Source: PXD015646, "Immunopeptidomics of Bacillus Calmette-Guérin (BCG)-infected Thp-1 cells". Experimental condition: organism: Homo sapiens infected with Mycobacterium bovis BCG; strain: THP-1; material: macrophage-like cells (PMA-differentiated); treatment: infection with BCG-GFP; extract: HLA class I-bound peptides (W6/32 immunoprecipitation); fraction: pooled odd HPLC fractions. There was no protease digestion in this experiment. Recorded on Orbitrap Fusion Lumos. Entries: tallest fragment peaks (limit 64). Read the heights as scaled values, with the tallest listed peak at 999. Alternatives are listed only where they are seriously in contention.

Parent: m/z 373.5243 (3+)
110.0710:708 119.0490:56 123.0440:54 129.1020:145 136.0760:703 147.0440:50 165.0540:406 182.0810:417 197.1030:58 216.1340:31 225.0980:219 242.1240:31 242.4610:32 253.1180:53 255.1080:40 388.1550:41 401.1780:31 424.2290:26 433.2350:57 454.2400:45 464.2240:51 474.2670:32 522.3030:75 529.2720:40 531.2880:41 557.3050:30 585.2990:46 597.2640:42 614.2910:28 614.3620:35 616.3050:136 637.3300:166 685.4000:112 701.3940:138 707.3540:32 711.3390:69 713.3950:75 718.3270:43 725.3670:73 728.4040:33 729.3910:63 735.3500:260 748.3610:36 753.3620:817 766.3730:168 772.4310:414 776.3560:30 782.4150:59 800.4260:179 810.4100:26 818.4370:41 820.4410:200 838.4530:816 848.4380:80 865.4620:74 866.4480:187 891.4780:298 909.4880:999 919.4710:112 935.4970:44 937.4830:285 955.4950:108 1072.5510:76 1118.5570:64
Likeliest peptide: HSKEDRLAY
Chance of being right: 0.99
Molecular formula: C48H75N15O16
Monoisotopic mass: 1117.5516 Da
Precursor error: -0.5 ppm
Matched intensity: 65%
Bonds covered: 7 of 8
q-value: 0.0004
Protein: Transmembrane protein 101 (TMEM101, Q96IK0)
Measured neutral mass: 1117.551 Da
Marked peaks: 110.0710 imm H | 136.0760 imm Y | 182.0810 y1 | 197.1030 a2 | 216.1340 int. SK | 225.0980 b2 | 253.1180 y2 | 401.1780 int. EDR | 464.2240 b4-H2O | 522.3030 y4 | 529.2720 int. KEDR | 597.2640 b5 | 637.3300 y5 | 725.3670 a6 | 735.3500 b6-H2O | 748.3610 y6-H2O | 753.3620 b6 | 766.3730 y6 | 838.4530 a7 | 848.4380 b7-H2O | 866.4480 b7 | 909.4880 a8 | 919.4710 b8-H2O | 937.4830 b8 | 1118.5570 precursor